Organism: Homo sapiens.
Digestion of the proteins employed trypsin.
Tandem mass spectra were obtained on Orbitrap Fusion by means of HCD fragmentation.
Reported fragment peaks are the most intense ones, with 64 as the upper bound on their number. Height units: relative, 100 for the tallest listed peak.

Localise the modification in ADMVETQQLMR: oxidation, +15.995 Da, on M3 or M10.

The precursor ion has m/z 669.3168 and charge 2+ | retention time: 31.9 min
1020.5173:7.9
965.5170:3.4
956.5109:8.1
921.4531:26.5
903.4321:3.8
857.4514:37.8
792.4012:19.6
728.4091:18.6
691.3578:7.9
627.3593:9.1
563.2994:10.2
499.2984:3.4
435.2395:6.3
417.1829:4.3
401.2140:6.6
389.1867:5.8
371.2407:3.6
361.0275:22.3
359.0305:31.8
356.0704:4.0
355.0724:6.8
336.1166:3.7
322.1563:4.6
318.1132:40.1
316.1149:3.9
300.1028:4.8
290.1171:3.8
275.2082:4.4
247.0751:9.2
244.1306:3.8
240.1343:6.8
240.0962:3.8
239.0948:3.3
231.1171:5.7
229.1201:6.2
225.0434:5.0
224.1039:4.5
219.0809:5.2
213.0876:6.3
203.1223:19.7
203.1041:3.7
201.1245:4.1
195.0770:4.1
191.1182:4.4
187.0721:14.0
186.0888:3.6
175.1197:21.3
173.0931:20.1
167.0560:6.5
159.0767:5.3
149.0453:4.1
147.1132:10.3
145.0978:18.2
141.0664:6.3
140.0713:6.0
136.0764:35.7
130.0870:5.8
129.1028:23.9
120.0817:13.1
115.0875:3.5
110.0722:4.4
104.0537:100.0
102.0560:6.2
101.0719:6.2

The ions b3 at 318.1132, y6 at 792.4012 and y7 at 921.4531 fit M10 and not M3. The modification sits at M10, so the peptide is ADMVETQQLM[Oxidation]R.

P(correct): 99%
Explained peaks: y1 at 175.1197 | y2 at 322.1563 | y3 at 435.2395 | y4 at 563.2994 | y5 at 691.3578 | y6 at 792.4012 | y7 at 921.4531 | y8 at 1020.5173 | b2 at 187.0721 | b3 at 318.1132 | b4 at 417.1829 | y3-CH4SO at 371.2407 | y4-CH4SO at 499.2984 | y5-CH4SO at 627.3593 | y6-CH4SO at 728.4091 | y7-CH4SO at 857.4514 | y7-H2O at 903.4321 | b3-H2O at 300.1028 | a2 at 159.0767 | a3 at 290.1171 | a4 at 389.1867 | immonium Q at 101.0719 | immonium E at 102.0560 | immonium M at 104.0537